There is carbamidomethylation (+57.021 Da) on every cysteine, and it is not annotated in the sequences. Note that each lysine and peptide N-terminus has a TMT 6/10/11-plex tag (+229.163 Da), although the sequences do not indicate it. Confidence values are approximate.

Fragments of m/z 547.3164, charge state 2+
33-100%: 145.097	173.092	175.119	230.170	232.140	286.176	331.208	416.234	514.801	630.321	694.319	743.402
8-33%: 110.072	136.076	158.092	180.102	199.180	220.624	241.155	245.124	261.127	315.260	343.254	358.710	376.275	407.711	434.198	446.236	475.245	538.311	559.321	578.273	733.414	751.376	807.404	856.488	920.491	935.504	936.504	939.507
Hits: {"LAMTSVSR": "90%"}
Modified residues: only the fixed ones; Theoretical neutral mass: 1092.6164 Da; Explained intensity: 25%; Cleavages seen: 3 of 7; Protein match: 4-alpha-glucanotransferase (malQ, A0A6P1ZBY7); Position in protein: 437-444; Organism: Oceanidesulfovibrio marinus; Precursor neutral mass: 1092.618 Da; Stretches of unproven order: A2-S5, V6-S7
What each peak is:
- y1 +R, 175.12
- y7, 751.38
- b1 +L, 343.25
- b5, 733.41
- y1-NH3, 158.09
- y2-NH3, 245.12
- a1, 315.26
- parent-H2O 2+, 538.31
- cleaved tag, 230.17

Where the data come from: The sample analysed here came from Oceanidesulfovibrio marinus. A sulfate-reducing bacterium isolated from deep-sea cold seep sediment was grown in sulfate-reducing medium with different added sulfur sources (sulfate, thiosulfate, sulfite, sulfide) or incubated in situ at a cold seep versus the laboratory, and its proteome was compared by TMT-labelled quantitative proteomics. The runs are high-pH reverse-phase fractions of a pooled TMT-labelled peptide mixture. Recorded for this sample: run type: fraction series; strain: CS1; material: cells. Digested with trypsin. MS/MS on Q Exactive Plus, fragmentation by HCD.